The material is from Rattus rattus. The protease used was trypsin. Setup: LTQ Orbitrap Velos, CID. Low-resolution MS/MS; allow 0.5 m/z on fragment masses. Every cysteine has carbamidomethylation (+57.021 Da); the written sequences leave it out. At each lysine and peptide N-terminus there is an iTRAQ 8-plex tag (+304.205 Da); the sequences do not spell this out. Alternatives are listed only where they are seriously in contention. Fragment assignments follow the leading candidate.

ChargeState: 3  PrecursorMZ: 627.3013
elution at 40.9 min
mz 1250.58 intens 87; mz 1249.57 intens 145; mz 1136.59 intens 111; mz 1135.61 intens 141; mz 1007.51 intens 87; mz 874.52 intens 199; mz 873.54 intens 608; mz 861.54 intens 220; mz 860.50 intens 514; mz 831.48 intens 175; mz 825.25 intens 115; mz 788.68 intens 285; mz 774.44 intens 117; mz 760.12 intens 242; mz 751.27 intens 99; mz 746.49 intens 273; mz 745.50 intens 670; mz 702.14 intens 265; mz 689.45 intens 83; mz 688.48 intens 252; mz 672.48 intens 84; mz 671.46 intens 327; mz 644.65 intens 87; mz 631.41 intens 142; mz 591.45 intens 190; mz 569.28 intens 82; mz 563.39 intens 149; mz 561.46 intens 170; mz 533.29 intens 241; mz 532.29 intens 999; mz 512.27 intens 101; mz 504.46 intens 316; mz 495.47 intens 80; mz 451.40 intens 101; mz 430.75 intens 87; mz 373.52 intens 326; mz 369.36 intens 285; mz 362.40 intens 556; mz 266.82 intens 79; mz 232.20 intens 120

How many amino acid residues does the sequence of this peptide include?
A total of 15 residues.

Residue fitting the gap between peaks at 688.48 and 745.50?
The step is 57.02; glycine (G) has residue mass 57.02 and matches it.

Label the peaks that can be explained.
y2+ +GR = 232.20, y3+ +H = 369.36, y4+ +Y = 532.29, y4++ = 266.82, y5+ +V = 631.41, y6+ +G = 688.48, y7+ +G = 745.50, y7++ = 373.52, y8+ +D = 860.50, y8++ = 430.75, y9+ +F = 1007.51, y9++ = 504.46, y14++ = 760.12, b1+ +G = 362.40, b4+ +PPD = 671.46, b6+ +SD = 873.54, b8+ +FD = 1135.61, b10+ +GG = 1249.57, b13++ +VYH = 825.25, y9-H2O++ = 495.47, y4+ isotope = 533.29, b4+ isotope = 672.48, y6+ isotope = 689.45, y7+ isotope = 746.49, y8+ isotope = 861.54, b6+ isotope = 874.52, b8+ isotope = 1136.59, b10+ isotope = 1250.58

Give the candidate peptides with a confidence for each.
{"GPPDSDFDGGVYHGR": 0.99}

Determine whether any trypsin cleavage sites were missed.
None present.

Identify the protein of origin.
Ubiquitin-conjugating enzyme E2, J1 (Ube2j1, A0A8I6A9S4, Rattus norvegicus), residues 47 to 61.